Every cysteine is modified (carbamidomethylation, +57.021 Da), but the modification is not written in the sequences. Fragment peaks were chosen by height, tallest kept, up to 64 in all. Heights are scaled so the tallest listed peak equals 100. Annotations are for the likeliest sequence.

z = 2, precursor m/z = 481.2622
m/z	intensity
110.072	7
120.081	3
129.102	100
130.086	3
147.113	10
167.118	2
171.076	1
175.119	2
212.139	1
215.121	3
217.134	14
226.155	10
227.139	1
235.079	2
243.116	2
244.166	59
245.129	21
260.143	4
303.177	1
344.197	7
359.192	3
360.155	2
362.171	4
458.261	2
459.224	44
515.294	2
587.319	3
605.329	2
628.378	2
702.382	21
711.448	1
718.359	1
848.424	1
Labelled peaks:
  147.113 y1 +K
  244.166 y2 +P
  359.192 y3 +D
  458.261 y4 +V
  605.329 y5 +F
  702.382 y6 +P
  260.143 b2 +MK
  718.359 b6
  129.102 y1-18
  130.086 y1-17
  226.155 y2-18
  227.139 y2-17
  587.319 y5-18
  243.116 b2-17
  344.197 int PFV
  362.171 int FVD
  459.224 int PFVD
  120.081 Imm-F
Possible identities:
  MKPFVDPK - very high, 99%
PTMs: none
Formula: C45H72N10O11S
Monoisotopic mass: 960.5103 Da
Precursor error: -0.4 ppm
Intensity explained: 82%
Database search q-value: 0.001
Protein match: Spectrin alpha chain isoform X1 (LOC118262349, A0A9R0DVP7)
Precursor neutral mass: 960.510 Da

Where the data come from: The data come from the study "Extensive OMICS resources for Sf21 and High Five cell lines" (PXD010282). Species listed for the study: Spodoptera frugiperda and Trichoplusia ni. Recorded for this sample: strain: Sf21; material: cells; extract: tryptic peptides, high pH reversed-phase prefractionated; method: MaxQuant Andromeda peak list, HCD FTMS. Digestion protease: trypsin. The software merged each recognised isotope cluster into one peak at charge 1.